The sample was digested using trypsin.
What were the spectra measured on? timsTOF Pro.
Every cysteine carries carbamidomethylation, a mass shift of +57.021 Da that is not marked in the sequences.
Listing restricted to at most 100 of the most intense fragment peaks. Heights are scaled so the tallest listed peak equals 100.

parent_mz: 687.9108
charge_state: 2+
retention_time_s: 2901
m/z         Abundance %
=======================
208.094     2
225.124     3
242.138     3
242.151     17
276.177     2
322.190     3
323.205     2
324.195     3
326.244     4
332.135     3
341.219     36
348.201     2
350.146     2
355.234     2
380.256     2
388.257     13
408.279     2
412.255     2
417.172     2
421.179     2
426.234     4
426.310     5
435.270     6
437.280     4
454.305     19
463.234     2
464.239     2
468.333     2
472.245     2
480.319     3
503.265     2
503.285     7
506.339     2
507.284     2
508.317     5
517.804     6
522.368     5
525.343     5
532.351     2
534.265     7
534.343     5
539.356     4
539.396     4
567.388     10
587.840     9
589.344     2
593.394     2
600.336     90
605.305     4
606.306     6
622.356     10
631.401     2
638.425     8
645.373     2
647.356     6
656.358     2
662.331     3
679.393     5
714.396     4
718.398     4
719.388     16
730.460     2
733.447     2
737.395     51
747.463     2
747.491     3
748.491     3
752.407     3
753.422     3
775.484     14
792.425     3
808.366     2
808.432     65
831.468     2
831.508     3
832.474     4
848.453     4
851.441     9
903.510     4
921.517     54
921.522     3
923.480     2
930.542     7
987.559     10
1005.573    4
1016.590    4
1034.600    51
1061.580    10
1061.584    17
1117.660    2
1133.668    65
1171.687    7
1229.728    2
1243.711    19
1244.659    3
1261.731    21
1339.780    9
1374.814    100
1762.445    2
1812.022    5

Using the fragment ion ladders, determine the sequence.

The precursor ion (m/z 687.9108, charge 2+) has a neutral mass of 1373.807 Da.

y ladder as read from the C-terminus, with water plus a proton (19.018) as the base:
y 388.257: +369.239 = a stretch that the mass alone does not identify
y 503.285: +115.028 = D
y 600.336: +97.051 = P
y 737.395: +137.059 = H
y 808.432: +71.037 = A
y 921.517: +113.085 = L/I
y 1034.600: +113.083 = L/I
y 1133.668: +99.068 = V
y 1261.731: +128.063 = Q
Remainder from the last y ion to MH+: 113.08 = L/I

b ladder as read from the N-terminus, with a proton (1.007) as the base:
b2 242.151: +241.144 = tentatively L/I + Q, order unknown
b3 341.219: +99.068 = V
b4 454.305: +113.086 = L/I
b5 567.388: +113.083 = L/I
b6 638.425: +71.037 = A
b7 775.484: +137.059 = H
b9 987.559: +212.075 = tentatively D + P, order unknown
b11 1171.687: +184.128 = tentatively A + L/I, order unknown
What is left from the last b ion to MH+ less water: 185.12 = tentatively G + K, order unknown

The steps fix LQVLLAHPD<184.128><185.12>, where a mass stands for residues that they leave open. Read L as L or I.

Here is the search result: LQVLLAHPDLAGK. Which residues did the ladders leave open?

Gap 184.128 -> LA (184.121)
Gap 185.12 -> GK (185.116)
Whole peptide: calculated 1373.803 Da, measured 1373.807.

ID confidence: 99%
Assigned peaks:
m/z 1374.814: precursor
m/z 600.336: y6
m/z 808.432: y8
m/z 1133.668: y11
m/z 921.517: y9
m/z 1034.600: y10
m/z 737.395: y7
m/z 341.219: b3
m/z 1261.731: y12
m/z 1243.711: y12-H2O
m/z 454.305: b4
m/z 242.151: b2
m/z 719.388: y7-H2O
m/z 775.484: b7
m/z 388.257: y4
m/z 567.388: b5
m/z 987.559: b9
m/z 638.425: b6
m/z 503.285: y5
m/z 1171.687: b11
m/z 517.804: y10^2
m/z 435.270: internal LLAH
m/z 679.393: precursor-NH3^2
m/z 426.310: a4
m/z 539.396: a5
m/z 903.510: y9-H2O
m/z 437.280: b4-NH3
m/z 326.244: internal VLL
m/z 1016.590: y10-H2O
m/z 747.491: a7
m/z 225.124: b2-NH3
m/z 322.190: internal LAH
m/z 324.195: b3-NH3
m/z 350.146: internal HPD
m/z 323.205: b3-H2O
m/z 463.234: internal HPDL